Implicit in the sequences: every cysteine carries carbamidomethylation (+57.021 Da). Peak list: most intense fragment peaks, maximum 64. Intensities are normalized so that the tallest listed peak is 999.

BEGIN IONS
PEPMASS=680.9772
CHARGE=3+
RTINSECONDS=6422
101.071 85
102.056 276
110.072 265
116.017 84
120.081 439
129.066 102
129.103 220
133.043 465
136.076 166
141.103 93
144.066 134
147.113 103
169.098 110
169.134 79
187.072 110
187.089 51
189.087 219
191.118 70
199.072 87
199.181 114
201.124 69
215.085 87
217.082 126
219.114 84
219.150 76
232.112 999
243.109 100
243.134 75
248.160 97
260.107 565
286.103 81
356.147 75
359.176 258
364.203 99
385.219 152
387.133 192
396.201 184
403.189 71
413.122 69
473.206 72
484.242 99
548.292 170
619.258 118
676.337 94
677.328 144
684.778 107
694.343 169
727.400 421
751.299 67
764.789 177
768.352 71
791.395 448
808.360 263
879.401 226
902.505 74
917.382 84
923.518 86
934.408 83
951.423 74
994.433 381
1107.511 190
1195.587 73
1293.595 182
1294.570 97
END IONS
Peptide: CVVFNQGELDAMEYHTK 0.99
PTMs: only the fixed ones
Share of listed intensity explained: 58%
Backbone bonds with an ion: 13 of 16
From protein: N(6)-adenine-specific methyltransferase METTL4 (METTL4, Q8N3J2)
Protein positions: 137-153
Species: Homo sapiens
Measured neutral mass: 2039.910 Da
Marked peaks: 147.113 is y1 +K, 248.160 is y2 +T, 385.219 is y3 +H, 548.292 is y4 +Y, 677.328 is y5 +E, 808.360 is y6 +M, 879.401 is y7 +A, 994.433 is y8 +D, 1107.511 is y9 +L, 1293.595 is y11 +GE, 768.352 is y13++ +NQ, 260.107 is b2 +CV, 359.176 is b3 +V, 934.408 is b8, 129.103 is y1-H2O, 917.382 is b8-NH3, 133.043 is a1, 232.112 is a2, 187.072 is internal GE, 243.109 is internal NQ, 243.134 is internal EL, 101.071 is immonium Q, 102.056 is immonium E, 110.072 is immonium H, 120.081 is immonium F, 136.076 is immonium Y

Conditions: The sample is from Homo sapiens. Recorded for this sample: material: cell line. Protease for the digest: trypsin. Which fragmentation method? HCD.